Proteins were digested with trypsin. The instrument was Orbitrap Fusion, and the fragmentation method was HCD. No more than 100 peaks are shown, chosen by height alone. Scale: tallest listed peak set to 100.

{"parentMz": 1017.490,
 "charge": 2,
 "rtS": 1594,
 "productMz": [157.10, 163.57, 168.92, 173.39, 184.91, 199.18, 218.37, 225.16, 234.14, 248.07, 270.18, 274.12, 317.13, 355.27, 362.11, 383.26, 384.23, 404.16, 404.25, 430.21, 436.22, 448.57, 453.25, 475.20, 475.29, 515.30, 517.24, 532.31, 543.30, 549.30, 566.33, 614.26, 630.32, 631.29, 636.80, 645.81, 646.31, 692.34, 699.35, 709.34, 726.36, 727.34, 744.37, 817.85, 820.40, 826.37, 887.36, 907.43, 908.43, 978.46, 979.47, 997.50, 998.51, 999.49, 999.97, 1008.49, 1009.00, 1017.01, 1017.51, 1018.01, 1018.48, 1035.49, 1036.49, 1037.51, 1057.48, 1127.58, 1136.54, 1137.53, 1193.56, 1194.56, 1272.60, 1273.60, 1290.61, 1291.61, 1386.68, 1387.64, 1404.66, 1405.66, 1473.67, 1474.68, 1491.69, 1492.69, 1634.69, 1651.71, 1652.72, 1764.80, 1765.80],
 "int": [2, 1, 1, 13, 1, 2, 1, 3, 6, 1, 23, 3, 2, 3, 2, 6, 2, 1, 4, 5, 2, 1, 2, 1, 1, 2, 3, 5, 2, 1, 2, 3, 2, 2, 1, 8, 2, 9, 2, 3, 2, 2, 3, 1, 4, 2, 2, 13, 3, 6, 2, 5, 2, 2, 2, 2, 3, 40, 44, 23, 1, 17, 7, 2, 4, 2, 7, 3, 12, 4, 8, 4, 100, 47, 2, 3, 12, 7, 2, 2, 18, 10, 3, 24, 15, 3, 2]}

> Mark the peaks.
234.14 = y2, 404.25 = y4, 475.29 = y5, 532.31 = y6, 692.34 = y7, 820.40 = y8, 907.43 = y9, 978.46 = y10, 1035.49 = y11, 1136.54 = y12, 1193.56 = y13, 1290.61 = y14, 645.81 = y14(2+), 1404.66 = y15, 1491.69 = y16, 1651.71 = y17, 826.37 = y17(2+), 1764.80 = y18, 157.10 = b2, 270.18 = b3, 383.26 = b4, 543.30 = b5, 630.32 = b6, 744.37 = b7, 999.49 = b10, 1272.60 = y14-18, 636.80 = y14-18(2+), 1387.64 = y15-17, 1473.67 = y16-18, 1474.68 = y16-17, 1634.69 = y17-17, 817.85 = y17-17(2+), 726.36 = b7-18, 727.34 = b7-17, 355.27 = a4, 515.30 = a5, 1008.49 = parent-18(2+), 248.07 = int C(+57.02)S, 274.12 = int IC(+57.02), 362.11 = int C(+57.02)SN, 475.20 = int IC(+57.02)SN, 646.31 = y14(2+) iso1, 908.43 = y9 iso1, 979.47 = y10 iso1, 1009.00 = parent-18(2+) iso1, 1036.49 = y11 iso1, 1137.53 = y12 iso1, 1194.56 = y13 iso1, 1273.60 = y14-18 iso1, 1291.61 = y14 iso1, 1405.66 = y15 iso1, 1492.69 = y16 iso1, 1652.72 = y17 iso1, 1765.80 = y18 iso1

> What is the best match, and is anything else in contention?
GVLIC(+57.02)SNPGTGASQC(+57.02)GAGISK
Estimated confidence: very high, 99%

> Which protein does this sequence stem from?
Bacterial extracellular solute-binding protein (FEAC_02050, A0A0D8FX36), residues 420 to 440.